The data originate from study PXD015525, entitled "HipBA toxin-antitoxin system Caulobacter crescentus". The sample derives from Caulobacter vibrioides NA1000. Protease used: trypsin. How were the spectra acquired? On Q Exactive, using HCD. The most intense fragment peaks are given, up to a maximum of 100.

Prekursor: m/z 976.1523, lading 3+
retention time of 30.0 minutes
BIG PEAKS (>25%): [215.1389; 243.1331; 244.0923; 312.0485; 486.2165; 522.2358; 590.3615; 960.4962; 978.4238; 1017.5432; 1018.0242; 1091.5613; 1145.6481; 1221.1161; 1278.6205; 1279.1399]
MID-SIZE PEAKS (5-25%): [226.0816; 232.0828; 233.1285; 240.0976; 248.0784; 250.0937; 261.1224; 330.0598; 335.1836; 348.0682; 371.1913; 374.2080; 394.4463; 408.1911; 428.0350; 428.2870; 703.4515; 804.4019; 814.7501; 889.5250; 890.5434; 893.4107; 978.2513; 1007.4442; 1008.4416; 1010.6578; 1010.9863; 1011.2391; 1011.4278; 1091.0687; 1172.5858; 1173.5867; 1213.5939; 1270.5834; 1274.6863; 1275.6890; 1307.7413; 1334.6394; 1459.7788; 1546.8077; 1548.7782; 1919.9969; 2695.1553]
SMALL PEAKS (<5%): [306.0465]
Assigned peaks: y5 (590.3615); y6 +L (703.4515); y7 +W (889.5250); y11 (1145.6481); y12 +E (1274.6863); y14 +NA (1459.7788); y15 +S (1546.8077); y18 +PYL (1919.9969); y18^2 (960.4962); y19^2 +N (1017.5432); y20^2 +F (1091.0687); y21^2 +Y (1172.5858); y22^2 +P (1221.1161); y23^2 +D (1278.6205); b2 +LE (243.1331); b3 +Q (371.1913); b4 +D (486.2165); b7 +PYF (893.4107); b8 +N (1007.4442); a2 (215.1389); internal-PY-CO (233.1285); internal-QD (244.0923); internal-PY (261.1224); internal-PYL (374.2080); internal-PYF (408.1911); internal-PYFN (522.2358); b8 13C (1008.4416); y12 13C (1275.6890)
Proposed peptide: LEQDPYFNPYLSNAEGAGAWLSTVRK
Estimated confidence: very strong
Next best: none
Theoretical neutral mass: 2925.4297 Da | Source protein: non-specific protein-tyrosine kinase (CCNA_00163, A0A0H3C4L4) | Organism: Caulobacter vibrioides